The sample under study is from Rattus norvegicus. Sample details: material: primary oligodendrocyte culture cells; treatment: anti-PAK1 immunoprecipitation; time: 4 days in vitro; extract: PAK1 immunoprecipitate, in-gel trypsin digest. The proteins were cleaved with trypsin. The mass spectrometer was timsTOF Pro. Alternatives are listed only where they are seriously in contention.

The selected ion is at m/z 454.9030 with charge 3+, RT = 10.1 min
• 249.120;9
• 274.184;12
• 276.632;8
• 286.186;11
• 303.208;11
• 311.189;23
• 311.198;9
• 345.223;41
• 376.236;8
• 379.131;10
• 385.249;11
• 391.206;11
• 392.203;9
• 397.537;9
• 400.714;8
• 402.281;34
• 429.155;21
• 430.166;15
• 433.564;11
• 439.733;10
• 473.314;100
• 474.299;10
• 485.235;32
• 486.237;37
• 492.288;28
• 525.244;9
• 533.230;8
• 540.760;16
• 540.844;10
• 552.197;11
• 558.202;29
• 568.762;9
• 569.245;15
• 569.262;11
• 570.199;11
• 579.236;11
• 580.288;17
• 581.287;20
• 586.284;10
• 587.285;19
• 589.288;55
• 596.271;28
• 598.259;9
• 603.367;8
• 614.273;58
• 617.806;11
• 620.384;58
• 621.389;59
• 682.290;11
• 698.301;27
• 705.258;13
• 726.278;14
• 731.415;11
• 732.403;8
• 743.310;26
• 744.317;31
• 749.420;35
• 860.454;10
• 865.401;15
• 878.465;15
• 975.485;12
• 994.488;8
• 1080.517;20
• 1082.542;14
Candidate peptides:
#1 [Carbamidomethyl]-KPSDEEFAVRK: 0.55
#2 K[Carbamidomethyl]PSDEEFAVRK: 0.20
Positional isomers that this scan does not fully resolve.
Explained peaks (best match): y2-NH3 286.186, y2 303.208, y3-NH3 385.249, y3 402.281, internal PSDE 429.155, y7(2+) 439.733, y4 473.314, b4 485.235, y9(2+) 540.760, y10-H2O(2+) 580.288, y10(2+) 589.288, b5-H2O 596.271, y5-NH3 603.367, b5 614.273, y5 620.384, internal PSDEEF 705.258, b6-NH3 726.278, y6-H2O 731.415, y6-NH3 732.403, b6 743.310, y6 749.420, y7-H2O 860.454, y7 878.465, y8-H2O 975.485, y9 1080.517